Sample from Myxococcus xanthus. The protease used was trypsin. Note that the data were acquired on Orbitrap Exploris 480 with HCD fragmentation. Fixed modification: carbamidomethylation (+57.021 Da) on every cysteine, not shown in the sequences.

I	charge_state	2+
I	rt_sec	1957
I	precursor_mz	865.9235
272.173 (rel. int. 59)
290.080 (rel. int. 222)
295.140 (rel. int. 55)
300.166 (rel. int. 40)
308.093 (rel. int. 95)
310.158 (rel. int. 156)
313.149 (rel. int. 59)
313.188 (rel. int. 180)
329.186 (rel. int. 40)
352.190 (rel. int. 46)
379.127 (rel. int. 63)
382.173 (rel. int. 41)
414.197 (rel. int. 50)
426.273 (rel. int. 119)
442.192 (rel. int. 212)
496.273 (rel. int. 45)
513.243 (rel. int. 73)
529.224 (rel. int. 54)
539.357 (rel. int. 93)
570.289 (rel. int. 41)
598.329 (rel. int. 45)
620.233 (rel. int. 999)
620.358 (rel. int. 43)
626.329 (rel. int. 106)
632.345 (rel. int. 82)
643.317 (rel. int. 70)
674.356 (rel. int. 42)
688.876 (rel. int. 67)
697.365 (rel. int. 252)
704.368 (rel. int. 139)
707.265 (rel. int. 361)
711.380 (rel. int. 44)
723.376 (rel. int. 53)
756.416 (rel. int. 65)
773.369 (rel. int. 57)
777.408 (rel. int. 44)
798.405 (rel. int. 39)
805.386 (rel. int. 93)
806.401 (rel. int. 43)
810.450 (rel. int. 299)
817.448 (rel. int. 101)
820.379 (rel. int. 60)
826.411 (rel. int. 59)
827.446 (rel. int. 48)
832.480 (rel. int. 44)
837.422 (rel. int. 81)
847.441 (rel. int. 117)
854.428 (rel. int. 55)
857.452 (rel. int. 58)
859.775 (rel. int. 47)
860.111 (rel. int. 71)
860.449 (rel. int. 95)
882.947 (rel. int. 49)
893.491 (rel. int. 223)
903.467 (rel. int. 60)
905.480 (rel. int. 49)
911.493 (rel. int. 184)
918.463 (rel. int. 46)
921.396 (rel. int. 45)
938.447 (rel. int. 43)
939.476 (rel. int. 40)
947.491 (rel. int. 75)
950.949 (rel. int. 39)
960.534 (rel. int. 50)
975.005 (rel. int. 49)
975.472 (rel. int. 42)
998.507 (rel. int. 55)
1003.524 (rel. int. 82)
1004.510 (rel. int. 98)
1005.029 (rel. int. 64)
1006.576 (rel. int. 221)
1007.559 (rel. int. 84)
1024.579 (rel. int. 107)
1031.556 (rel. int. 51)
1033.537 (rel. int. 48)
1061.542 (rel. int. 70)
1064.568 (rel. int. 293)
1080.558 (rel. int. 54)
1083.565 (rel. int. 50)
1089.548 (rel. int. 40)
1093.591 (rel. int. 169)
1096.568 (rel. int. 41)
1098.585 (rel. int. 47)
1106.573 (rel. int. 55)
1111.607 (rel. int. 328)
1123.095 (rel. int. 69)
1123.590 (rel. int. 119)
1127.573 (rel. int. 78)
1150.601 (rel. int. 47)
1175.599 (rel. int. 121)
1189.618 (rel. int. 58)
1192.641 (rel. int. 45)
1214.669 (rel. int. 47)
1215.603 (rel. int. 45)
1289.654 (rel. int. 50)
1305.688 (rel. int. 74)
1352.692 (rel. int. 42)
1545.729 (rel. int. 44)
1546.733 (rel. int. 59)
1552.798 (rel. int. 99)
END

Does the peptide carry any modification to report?
Nope.

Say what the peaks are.
- y2+, 308.093
- y3+, 379.127
- y6+, 620.233
- y7+, 707.265
- y9+, 921.396
- b4+, 513.243
- b5+, 626.329
- b6+, 697.365
- b7+, 810.450
- b8+, 911.493
- b9+, 1024.579
- b10+, 1111.607
- b15+, 1552.798
- y2-H2O+, 290.080
- b8-H2O+, 893.491
- b9-H2O+, 1006.576
- a5+, 598.329
- int(PGSA), 313.149
- int(PGSAE), 442.192

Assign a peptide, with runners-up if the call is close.
HVFELALTLSPGSAEC (prob. 99%)